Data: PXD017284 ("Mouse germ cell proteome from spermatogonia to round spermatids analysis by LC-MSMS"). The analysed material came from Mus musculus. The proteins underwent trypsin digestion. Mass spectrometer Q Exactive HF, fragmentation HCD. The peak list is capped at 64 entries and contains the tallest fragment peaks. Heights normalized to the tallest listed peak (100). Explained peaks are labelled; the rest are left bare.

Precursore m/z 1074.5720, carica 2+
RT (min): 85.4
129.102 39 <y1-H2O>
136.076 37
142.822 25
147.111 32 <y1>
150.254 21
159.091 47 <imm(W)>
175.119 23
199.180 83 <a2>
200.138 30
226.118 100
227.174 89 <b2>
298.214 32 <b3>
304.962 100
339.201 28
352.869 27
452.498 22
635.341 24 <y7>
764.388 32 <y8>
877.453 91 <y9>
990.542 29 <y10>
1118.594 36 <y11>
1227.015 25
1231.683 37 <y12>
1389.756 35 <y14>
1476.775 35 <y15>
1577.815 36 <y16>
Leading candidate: ILASWTSSAIQILESGSSGLK (99%)
Modified residues: none; Formula: C95H158N24O32; Monoisotopic mass: 2147.1474 Da; Precursor mass error: -8.4 ppm; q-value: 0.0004; Source protein: tRNA (32-2'-O)-methyltransferase regulator THADA (Thada, A8C756); Species: Mus musculus; Measured neutral mass: 2147.129 Da